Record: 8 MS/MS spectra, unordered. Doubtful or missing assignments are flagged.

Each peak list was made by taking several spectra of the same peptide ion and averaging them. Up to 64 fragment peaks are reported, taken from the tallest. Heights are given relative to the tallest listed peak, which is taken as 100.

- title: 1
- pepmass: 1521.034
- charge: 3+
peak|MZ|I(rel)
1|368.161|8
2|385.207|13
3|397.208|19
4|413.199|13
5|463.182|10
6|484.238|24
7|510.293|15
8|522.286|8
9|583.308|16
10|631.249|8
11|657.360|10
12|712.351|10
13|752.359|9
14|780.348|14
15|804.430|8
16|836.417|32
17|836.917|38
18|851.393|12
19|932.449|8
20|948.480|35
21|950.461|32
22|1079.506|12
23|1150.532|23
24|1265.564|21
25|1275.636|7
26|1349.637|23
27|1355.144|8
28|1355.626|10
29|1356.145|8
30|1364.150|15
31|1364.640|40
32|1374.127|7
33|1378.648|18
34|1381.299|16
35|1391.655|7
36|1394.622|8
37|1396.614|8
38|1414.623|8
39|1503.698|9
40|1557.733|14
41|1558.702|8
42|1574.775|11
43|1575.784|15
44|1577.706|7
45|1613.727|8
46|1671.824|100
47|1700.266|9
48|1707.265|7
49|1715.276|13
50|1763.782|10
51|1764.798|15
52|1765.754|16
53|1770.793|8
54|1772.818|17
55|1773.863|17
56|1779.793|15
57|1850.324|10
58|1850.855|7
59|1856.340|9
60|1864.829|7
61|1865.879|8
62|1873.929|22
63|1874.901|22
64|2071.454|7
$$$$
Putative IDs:
1. GFYPSDIAVEWESNGQPENNYK[Hex]TTPPVLDSDGSFFLYSK (very likely, 90%)
Elemental formula: C207H294N46O71
What each peak is:
- 368.161: b3
- 397.208: y3
- 413.199: PSDI internal
- 463.182: YPSD internal
- 484.238: PSDIA internal
- 510.293: y4
- 522.286: PPVLD internal
- 583.308: PSDIAV internal
- 657.360: y5
- 752.359: a7
- 780.348: b7
- 804.430: y6
- 836.417: y15++
- 836.917: y15++ 13C
- 851.393: b8
- 932.449: b9-H2O
- 948.480: y8
- 950.461: b9
- 1079.506: b10
- 1150.532: y10
- 1378.648: y12
- 1394.622: b12
- 1557.733: y14-NH3
- 1574.775: y14
- 1575.784: y14 13C
- 1577.706: b14-H2O
- 1671.824: y15
- 1873.929: y17
- 1874.901: y17 13C

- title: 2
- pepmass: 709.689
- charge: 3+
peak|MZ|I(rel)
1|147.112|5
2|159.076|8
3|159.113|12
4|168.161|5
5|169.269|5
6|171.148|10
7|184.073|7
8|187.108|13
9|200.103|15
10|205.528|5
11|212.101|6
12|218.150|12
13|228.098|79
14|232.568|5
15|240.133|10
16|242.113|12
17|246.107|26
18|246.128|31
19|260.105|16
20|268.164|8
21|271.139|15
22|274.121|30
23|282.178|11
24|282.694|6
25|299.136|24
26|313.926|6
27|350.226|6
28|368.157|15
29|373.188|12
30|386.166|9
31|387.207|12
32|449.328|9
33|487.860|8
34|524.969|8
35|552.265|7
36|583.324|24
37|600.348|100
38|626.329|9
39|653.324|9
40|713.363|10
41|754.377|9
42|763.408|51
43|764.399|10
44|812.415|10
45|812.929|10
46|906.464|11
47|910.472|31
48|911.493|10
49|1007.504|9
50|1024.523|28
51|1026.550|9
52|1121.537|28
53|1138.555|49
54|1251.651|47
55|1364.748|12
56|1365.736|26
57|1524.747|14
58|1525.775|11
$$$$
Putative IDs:
1. SGTASVVC[Carbamidomethyl]LLN[Deamidated]NFYPREAK (near certain, 98%)
Elemental formula: C93H147N25O30S
What each peak is:
- 147.112: y1
- 159.076: GT internal
- 159.113: SV-CO internal
- 187.108: SV internal
- 218.150: y2
- 228.098: b3-H2O
- 246.107: b3
- 246.128: C[Carbamidomethyl]L-CO internal
- 260.105: VC[Carbamidomethyl] internal
- 274.121: C[Carbamidomethyl]L internal
- 299.136: b4-H2O
- 373.188: VC[Carbamidomethyl]L internal
- 386.166: b5-H2O
- 387.207: C[Carbamidomethyl]LL internal
- 583.324: y5-NH3
- 600.348: y5
- 754.377: y12-H2O++
- 763.408: y6
- 764.399: y6 13C
- 812.929: y13++
- 910.472: y7
- 1007.504: y8-NH3
- 1024.523: y8
- 1121.537: y9-H2O
- 1365.736: y11
- 1525.775: y12

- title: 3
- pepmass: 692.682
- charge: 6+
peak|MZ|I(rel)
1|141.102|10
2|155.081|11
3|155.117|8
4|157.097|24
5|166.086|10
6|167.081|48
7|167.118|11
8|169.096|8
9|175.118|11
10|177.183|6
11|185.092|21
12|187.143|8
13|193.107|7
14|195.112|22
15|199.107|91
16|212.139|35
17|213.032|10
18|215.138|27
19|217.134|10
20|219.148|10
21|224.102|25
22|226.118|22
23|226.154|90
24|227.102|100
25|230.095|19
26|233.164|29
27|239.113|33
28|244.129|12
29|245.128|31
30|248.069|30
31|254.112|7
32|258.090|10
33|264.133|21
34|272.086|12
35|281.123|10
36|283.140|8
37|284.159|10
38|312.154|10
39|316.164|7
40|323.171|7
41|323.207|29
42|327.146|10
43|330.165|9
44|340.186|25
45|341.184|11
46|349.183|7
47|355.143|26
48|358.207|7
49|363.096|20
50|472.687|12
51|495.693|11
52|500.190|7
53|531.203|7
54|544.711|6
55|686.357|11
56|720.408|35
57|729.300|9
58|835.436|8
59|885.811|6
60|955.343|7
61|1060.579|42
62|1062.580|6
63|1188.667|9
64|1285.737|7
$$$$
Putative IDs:
1. SC[Carbamidomethyl]DKTHTC[Carbamidomethyl]PPC[Carbamidomethyl]PAPELLGGPSVFLFPPKPKDTLMISR (very likely, 90%)
Elemental formula: C184H292N48O53S4
What each peak is:
- 175.118: y1
- 245.128: y2-NH3
- 248.069: b2
- 358.207: y3-NH3
- 363.096: b3
- 495.693: b8++
- 720.408: y6
- 729.300: b6
- 835.436: y7
- 1060.579: y9
- 1188.667: y10
- 1285.737: y11

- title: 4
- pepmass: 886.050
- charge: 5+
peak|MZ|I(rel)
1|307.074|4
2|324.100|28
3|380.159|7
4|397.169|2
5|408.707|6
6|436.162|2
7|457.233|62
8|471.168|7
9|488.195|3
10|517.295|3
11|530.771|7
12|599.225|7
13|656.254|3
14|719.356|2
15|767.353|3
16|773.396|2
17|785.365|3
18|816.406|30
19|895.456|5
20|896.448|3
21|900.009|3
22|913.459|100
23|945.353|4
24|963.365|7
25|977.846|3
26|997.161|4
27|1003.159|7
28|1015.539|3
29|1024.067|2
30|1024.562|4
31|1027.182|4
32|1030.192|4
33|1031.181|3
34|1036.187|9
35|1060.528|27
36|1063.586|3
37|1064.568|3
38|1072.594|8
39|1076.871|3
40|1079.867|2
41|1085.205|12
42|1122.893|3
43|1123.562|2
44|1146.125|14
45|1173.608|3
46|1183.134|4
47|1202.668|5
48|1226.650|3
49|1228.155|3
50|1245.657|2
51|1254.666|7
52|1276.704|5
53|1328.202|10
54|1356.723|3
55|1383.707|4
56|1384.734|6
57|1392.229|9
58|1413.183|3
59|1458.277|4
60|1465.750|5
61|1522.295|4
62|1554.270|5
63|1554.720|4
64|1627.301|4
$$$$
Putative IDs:
1. YC[Carbamidomethyl]FQGSGYPFTFGGGTKVEIKRTVAAPSVFIFPPSDEQLK (very likely, 90%)
Elemental formula: C206H305N49O58S
What each peak is:
- 324.100: b2
- 397.169: PPSD internal
- 408.707: y7++
- 436.162: C[Carbamidomethyl]FQ internal
- 457.233: y8++
- 471.168: b3
- 517.295: y4
- 530.771: y9++
- 599.225: b4
- 656.254: b5
- 719.356: y6
- 816.406: y7
- 895.456: y8-H2O
- 896.448: y8-H2O 13C
- 913.459: y8
- 945.353: b8-H2O
- 963.365: b8
- 1003.159: b28+++
- 1036.187: b29+++
- 1060.528: y9
- 1085.205: b30+++
- 1122.893: b31+++
- 1173.608: y10
- 1228.155: y22-NH3++
- 1627.301: b30++

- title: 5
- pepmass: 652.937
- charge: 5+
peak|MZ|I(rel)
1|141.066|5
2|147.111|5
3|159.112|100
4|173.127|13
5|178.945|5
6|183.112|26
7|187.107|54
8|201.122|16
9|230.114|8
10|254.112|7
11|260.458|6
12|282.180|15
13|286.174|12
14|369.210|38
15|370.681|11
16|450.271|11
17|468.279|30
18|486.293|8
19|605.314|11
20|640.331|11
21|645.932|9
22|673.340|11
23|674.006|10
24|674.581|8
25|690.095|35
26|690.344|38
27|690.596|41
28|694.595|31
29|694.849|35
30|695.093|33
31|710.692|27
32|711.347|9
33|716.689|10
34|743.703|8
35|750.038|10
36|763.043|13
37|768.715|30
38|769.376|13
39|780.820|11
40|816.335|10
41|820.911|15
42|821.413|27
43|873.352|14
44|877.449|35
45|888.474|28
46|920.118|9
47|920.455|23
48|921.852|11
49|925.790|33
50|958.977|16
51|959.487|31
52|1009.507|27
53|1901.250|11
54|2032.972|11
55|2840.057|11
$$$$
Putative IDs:
1. SVVTVPSSSLGTQTYIC[Carbamidomethyl]NVNHKPSNTKVDK (very likely, 90%)
Elemental formula: C139H230N40O48S
What each peak is:
- 147.111: y1
- 159.112: a2
- 173.127: VT-CO internal
- 183.112: VT-H2O internal
- 187.107: b2
- 201.122: VT internal
- 230.114: TQ internal
- 286.174: b3
- 369.210: b4-H2O
- 468.279: b5-H2O
- 486.293: b5
- 673.340: y17+++
- 768.715: y20+++
- 820.911: y14++
- 821.413: y14++ 13C
- 877.449: y15++
- 888.474: y8
- 925.790: y25+++
- 958.977: y16++
- 959.487: y16++ 13C
- 1009.507: y17++

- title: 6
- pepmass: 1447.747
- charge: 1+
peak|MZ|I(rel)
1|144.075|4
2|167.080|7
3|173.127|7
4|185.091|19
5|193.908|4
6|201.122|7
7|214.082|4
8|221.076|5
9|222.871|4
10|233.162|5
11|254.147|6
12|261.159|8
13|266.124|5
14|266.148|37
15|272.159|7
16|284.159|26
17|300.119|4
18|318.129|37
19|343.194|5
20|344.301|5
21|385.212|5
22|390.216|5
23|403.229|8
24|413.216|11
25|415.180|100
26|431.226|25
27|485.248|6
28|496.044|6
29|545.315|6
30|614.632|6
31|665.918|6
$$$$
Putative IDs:
1. TVAAPSVFIFPPSD (very likely, 90%)
Elemental formula: C69H102N14O20
What each peak is:
- 167.080: PS-H2O internal
- 173.127: a2
- 185.091: PS internal
- 201.122: b2
- 221.076: y2
- 233.162: FI-CO internal
- 261.159: FI internal
- 266.148: PSV-H2O internal
- 272.159: b3
- 284.159: PSV internal
- 300.119: y3-H2O
- 318.129: y3
- 343.194: b4
- 415.180: y4
- 431.226: PSVF internal

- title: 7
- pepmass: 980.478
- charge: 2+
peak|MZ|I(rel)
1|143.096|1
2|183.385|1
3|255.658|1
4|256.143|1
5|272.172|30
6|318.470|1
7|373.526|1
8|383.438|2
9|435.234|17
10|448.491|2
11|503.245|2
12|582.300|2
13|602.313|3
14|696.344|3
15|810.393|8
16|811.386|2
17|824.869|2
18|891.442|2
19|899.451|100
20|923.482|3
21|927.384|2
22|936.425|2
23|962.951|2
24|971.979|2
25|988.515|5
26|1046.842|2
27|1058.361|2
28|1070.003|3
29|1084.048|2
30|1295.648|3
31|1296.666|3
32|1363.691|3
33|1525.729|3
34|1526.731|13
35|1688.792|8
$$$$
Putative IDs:
1. S[Hex]GTASVVC[Carbamidomethyl]LLNNFYPR (very likely, 90%)
Elemental formula: C85H134N22O29S
What each peak is:
- 272.172: y2
- 435.234: y3
- 582.300: y4
- 696.344: y5
- 810.393: y6
- 811.386: y6 13C
- 923.482: y7
- 971.979: prec-NH3++
- 1295.648: y10
- 1296.666: y10 13C
- 1525.729: b13
- 1688.792: b14

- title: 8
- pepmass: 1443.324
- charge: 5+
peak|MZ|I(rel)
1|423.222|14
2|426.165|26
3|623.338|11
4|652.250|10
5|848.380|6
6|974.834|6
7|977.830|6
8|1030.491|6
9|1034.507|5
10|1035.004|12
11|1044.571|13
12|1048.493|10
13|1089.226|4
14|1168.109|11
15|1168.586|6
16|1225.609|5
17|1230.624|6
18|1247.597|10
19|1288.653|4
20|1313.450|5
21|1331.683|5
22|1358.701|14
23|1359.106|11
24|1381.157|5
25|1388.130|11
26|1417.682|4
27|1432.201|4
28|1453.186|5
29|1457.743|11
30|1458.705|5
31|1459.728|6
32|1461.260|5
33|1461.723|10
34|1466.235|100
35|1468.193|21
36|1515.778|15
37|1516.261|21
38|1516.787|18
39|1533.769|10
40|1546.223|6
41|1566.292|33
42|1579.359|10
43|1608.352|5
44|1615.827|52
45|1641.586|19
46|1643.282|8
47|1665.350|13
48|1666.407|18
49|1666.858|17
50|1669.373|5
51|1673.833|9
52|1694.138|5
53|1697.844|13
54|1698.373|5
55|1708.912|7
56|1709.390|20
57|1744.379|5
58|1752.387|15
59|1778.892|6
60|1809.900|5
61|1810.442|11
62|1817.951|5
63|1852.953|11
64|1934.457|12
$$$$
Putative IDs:
1. DYFPEPVTVSWN[Deamidated]SGALTSGVHTFPAVLQSSGLYSLSSVVTVPSSSLGTQTYIC[Carbamidomethyl]NVNHKPSNTKVDKR (likely, 65%)
2. DYFPEPVTVSWNSGALTSGVHTFPAVLQ[Deamidated]SSGLYSLSSVVTVPSSSLGTQTYIC[Carbamidomethyl]NVNHKPSNTKVDKR (long shot, 25%)
What each peak is (best match):
- 423.222: PEPV internal
- 426.165: b3
- 623.338: PEPVTV internal
- 652.250: b5
- 848.380: b7
- 977.830: y26+++
- 1030.491: b9-H2O
- 1044.571: y9
- 1048.493: b9
- 1168.586: y32+++
- 1230.624: y21++
- 1247.597: b23++
- 1381.157: b26++
- 1417.682: y25++
- 1457.743: y26-NH3++
- 1466.235: y26++
- 1515.778: y27++
- 1516.261: y27++ 13C
- 1516.787: y27++ 13C2
- 1566.292: y28++
- 1615.827: y29++
- 1665.350: y30++
- 1673.833: b32++
- 1708.912: y31++
- 1709.390: y31++ 13C
- 1752.387: y32++
- 1778.892: y15-H2O

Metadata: Precursors were fragmented using HCD.